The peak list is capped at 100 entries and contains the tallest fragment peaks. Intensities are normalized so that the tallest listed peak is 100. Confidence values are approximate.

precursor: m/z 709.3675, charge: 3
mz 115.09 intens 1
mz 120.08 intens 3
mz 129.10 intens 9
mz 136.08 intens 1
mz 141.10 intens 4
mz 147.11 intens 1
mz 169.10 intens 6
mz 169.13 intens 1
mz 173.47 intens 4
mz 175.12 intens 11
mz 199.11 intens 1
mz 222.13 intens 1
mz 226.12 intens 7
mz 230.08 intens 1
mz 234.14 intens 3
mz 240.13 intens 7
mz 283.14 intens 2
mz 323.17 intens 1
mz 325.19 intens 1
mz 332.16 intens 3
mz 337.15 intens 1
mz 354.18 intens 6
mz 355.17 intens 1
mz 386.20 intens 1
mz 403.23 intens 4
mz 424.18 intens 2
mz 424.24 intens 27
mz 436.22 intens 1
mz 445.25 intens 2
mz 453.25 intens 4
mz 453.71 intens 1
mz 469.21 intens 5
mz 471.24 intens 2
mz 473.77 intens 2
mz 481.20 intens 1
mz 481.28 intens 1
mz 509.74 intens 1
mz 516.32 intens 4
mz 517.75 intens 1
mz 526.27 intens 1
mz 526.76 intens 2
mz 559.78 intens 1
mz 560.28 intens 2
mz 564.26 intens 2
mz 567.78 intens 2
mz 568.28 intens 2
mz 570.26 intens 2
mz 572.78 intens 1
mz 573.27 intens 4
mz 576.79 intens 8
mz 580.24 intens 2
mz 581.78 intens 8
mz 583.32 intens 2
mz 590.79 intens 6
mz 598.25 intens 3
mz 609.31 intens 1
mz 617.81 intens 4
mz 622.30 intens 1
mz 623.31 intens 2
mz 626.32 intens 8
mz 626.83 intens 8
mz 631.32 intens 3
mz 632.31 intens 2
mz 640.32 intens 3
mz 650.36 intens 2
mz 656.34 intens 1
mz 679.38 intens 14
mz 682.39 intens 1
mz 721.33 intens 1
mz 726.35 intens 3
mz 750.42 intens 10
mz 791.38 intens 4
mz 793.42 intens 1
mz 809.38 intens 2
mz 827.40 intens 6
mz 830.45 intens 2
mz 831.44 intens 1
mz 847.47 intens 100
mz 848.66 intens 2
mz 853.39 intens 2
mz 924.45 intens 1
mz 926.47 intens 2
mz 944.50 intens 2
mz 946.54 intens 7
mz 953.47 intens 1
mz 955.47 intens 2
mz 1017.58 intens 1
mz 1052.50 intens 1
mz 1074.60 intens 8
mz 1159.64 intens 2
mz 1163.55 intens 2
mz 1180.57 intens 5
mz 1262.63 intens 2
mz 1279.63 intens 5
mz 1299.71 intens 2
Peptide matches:
  [-17.0265]-QKNDEKTPQGAVPAYLLDR	0.99
Formula: C93H148N26O31 | Precursor mass error: +0.1 ppm | Matched intensity: 73% | Bond coverage: 16 of 18 | Protein match: Ribosome biogenesis protein NSA2 homolog (NSA2, O95478) | Protein positions: 75-93 | Organism: Homo sapiens | Neutral mass: 2125.081 Da
Matched peaks: [(847.47, "y7"), (424.24, "y7++"), (679.38, "y5"), (175.12, "y1"), (750.42, "y6"), (581.78, "b11-H2O++"), (1074.60, "y10"), (240.13, "b2"), (946.54, "y8"), (226.12, "int. PQ"), (169.10, "int. PA"), (354.18, "b3"), (827.40, "b7"), (590.79, "b11++"), (1180.57, "b11"), (1279.63, "b12"), (469.21, "b4"), (516.32, "y4"), (141.10, "int. PA-CO"), (453.25, "int. PQGAV"), (403.23, "y3"), (726.35, "b6"), (631.32, "b12-H2O++"), (640.32, "b12++"), (332.16, "int. PAY"), (598.25, "b5"), (650.36, "y12++"), (283.14, "int. PQG"), (830.45, "y7-NH3"), (809.38, "b7-H2O"), (445.25, "int. PAYL"), (473.77, "y8++"), (580.24, "b5-H2O"), (1299.71, "y12"), (570.26, "a5"), (526.76, "b9++"), (230.08, "int. ND"), (1017.58, "y9"), (222.13, "b2-H2O"), (517.75, "b9-H2O++"), (1052.50, "b9"), (136.08, "Y immonium"), (924.45, "b8"), (325.19, "int. GAVP"), (337.15, "b3-NH3"), (199.11, "int. TP"), (386.20, "y3-NH3")]

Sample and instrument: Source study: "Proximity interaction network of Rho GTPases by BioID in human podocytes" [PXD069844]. The biological material was derived from Homo sapiens. Doxycycline-induced BirA-Rho GTPase, 50 uM biotin 16 h, RIPA lysis, streptavidin pulldown, gel stacking band, trypsin digestion, nanoLC 3 h gradient, Orbitrap Fusion HCD, Mascot search. Experimental condition: material: immortalized podocytes, streptavidin pulldown; treatment: BioID bait Cdc42; genotype: wild type. The peptides come from proteins digested with trypsin. What were the spectra measured on? Orbitrap Fusion.